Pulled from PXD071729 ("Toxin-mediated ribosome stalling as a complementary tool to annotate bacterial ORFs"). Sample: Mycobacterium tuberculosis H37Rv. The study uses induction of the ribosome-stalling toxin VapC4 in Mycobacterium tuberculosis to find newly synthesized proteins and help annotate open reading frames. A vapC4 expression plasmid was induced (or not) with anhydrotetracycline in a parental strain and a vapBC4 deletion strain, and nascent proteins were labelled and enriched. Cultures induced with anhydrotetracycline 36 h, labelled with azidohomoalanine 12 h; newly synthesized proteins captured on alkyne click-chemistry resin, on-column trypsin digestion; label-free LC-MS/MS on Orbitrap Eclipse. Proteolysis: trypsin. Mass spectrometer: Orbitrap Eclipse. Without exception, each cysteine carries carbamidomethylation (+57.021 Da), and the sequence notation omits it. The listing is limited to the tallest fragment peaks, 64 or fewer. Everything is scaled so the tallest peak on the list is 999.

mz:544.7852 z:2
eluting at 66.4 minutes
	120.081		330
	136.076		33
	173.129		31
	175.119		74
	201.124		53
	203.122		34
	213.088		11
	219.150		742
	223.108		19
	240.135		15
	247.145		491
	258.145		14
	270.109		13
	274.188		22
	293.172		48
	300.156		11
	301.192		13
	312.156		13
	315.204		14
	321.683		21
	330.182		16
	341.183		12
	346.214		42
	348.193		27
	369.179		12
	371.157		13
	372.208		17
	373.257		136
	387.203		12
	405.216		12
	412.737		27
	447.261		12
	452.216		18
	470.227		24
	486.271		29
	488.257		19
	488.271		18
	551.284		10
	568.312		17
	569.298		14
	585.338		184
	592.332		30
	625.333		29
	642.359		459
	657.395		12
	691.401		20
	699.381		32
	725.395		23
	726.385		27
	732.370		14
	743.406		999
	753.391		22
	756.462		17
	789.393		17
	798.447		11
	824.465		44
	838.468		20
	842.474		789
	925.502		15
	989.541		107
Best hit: YSFVSSSLAK [highly likely]
Formula: C50H77N11O16
Monoisotopic mass: 1087.5550 Da
Error: +0.8 ppm
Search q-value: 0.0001
From protein: Phosphopantetheine adenylyltransferase (coaD, P9WPA5)
Neutral mass: 1087.556 Da
What each peak is:
m/z 592.332: y6
m/z 691.401: y7
m/z 838.468: y8
m/z 925.502: y9
m/z 201.124: y2-NH3
m/z 488.271: y5-NH3
m/z 223.108: a2
m/z 120.081: imm F
m/z 136.076: imm Y
Likely co-fragmented peptide: VFVTGPDVVR/2 at m/z 544.81, with y1 175.119, b2 247.145, y2 274.188, b3 346.214, y3 373.257, b4 447.261, y5 585.338, y6 642.359, y7 743.406, y8 842.474, y9 989.541